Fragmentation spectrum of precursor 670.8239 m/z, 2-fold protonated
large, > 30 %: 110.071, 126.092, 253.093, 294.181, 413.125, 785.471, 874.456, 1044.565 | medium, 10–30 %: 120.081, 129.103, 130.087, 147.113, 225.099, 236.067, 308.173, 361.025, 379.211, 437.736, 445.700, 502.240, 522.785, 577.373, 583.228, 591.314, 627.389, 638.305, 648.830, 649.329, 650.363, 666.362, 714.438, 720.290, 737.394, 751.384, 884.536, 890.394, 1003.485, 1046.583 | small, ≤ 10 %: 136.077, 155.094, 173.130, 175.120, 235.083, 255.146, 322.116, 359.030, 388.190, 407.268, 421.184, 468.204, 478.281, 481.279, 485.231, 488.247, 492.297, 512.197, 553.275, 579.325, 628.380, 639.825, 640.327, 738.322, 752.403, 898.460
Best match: DHC(+57.02)VAHK(+86.00)LFK
Estimated confidence: near certain, 99%
Could also be: none
Calculated monoisotopic mass: 1339.6343 Da
Intensity explained: 32%
Bond coverage: 8 of 9
Taxon: Mus musculus
Order not shown by the fragments: D1-H2
Interpreted peaks:
ion	m/z
y1	147.11
y2	294.18
y3	407.27
b2	253.09
b3	413.13
b4	512.20
b5	583.23
b6	720.29
y1-H2O	129.10
y1-NH3	130.09
b2-H2O	235.08
a2	225.10
VAH internal	308.17
HC(+57.02)VA internal	468.20
immonium H	110.07
immonium F	120.08

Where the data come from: The material is from Mus musculus. Experimental condition: material: liver; genotype: Acsf3 knockdown (sh-Acsf3); time: 21 hour; extract: anti-malonyl-lysine antibody enrichment; spike-in: heavy SILAC liver reference mix. Cleavage enzyme: trypsin. Mass spectrometer Orbitrap Exploris 480, fragmentation HCD.